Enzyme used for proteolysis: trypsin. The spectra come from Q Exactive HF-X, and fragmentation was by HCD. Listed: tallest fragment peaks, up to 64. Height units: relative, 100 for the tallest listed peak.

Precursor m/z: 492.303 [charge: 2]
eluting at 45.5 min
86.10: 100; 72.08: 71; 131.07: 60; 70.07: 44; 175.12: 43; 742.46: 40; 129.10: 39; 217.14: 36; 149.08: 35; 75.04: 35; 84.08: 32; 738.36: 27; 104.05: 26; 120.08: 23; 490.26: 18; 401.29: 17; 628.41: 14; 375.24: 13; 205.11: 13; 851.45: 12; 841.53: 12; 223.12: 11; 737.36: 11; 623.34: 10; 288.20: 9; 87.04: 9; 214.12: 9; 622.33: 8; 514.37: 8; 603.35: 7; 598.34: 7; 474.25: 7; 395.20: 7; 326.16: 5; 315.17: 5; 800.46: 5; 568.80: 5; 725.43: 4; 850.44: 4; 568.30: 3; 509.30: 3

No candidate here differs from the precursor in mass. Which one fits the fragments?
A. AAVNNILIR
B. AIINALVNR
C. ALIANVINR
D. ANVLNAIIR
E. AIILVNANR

Pick A, AAVNNILIR. Matched b and y fragment ions: 7 for A, 1 for B, 1 for C, 3 for D and 2 for E.

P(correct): 99%
Ion assignments:
immonium V	72.08
immonium L/I	86.10
y1+	175.12
y2+	288.20
y3+	401.29
y4+	514.37
y5+	628.41
y6-NH3+	725.43
y6+	742.46
y7+	841.53